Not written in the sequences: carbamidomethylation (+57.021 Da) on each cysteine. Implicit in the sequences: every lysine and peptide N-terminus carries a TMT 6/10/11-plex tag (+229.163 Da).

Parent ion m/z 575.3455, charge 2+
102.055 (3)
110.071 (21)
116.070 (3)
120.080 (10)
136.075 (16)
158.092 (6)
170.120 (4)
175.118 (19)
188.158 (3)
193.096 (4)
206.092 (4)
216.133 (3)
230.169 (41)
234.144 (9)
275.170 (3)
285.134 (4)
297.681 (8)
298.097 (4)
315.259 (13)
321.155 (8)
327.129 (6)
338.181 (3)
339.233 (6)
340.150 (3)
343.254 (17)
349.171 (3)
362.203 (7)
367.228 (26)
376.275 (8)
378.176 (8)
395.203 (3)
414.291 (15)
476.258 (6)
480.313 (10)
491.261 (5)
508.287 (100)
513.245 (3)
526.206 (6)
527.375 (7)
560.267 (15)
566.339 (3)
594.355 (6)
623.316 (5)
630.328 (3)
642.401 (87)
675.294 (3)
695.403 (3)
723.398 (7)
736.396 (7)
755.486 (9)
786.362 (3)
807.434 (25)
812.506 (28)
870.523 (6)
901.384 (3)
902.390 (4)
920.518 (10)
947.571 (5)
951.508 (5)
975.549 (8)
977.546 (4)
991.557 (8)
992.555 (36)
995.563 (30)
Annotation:
175.118 y1 +R
338.181 y2 +Y
395.203 y3 +G
508.287 y4 +L
623.316 y5 +D
736.396 y6 +I
807.434 y7 +A
343.254 b1 +I
414.291 b2 +A
527.375 b3 +I
642.401 b4 +D
755.486 b5 +L
812.506 b6 +G
158.092 y1-NH3
321.155 y2-NH3
378.176 y3-NH3
491.261 y4-NH3
315.259 a1
566.339 parent-H2O 2+
136.075 Imm-Y
230.169 cleaved tag
Plausible peptides:
  IAIDLGYR | 99%
Modified residues: only the fixed ones
Elemental formula: C50[13C]4H89N12[15N]O14
Backbone bonds with an ion: 7 of 7
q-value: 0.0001
Measured neutral mass: 1148.676 Da

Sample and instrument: This sample is of Felis catus origin. Conditions of this sample: material: kidney medulla. Proteolysis was carried out with trypsin. Which instrument? Orbitrap Fusion Lumos.